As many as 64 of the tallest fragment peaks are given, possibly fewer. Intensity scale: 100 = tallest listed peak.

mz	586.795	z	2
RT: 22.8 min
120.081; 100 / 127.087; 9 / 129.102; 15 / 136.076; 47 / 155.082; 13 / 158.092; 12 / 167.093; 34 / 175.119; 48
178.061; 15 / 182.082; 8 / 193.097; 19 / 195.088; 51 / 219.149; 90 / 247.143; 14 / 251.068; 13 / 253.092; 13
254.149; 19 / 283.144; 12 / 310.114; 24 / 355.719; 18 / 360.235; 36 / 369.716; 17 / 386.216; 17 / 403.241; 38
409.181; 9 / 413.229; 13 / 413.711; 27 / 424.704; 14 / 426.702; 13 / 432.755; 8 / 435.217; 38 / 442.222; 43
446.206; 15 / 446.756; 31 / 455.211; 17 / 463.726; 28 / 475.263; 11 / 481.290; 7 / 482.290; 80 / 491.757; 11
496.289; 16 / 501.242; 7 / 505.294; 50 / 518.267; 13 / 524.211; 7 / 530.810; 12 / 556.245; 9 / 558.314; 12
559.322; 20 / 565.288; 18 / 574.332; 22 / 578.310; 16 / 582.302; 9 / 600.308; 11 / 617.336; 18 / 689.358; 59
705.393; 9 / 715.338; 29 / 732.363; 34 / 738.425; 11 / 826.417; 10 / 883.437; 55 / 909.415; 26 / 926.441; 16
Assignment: FVGHDVDGK[+43.0058]R
Match confidence: moderate
Alternatives: [+43.0058]-FVGHDVDGKR [very weak]
Taxon: Salpingoeca rosetta
Measured neutral mass: 1171.575 Da
Annotated peaks under the best match: 120.081 is immonium F, 158.092 is y1-NH3+, 175.119 is y1+, 219.149 is a2+, 247.143 is b2+, 310.114 is GHD internal, 386.216 is y3-NH3+, 403.241 is y3+, 409.181 is VGHD internal, 426.702 is y7-NH3++, 435.217 is y7++, 455.211 is y8-NH3++, 463.726 is y8++, 501.242 is y4-NH3+, 518.267 is y4+, 600.308 is y5-NH3+, 617.336 is y5+, 715.338 is y6-NH3+, 732.363 is y6+, 909.415 is y8-NH3+, 926.441 is y8+

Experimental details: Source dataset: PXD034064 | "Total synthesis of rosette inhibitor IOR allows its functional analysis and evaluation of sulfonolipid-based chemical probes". The proteins underwent trypsin digestion.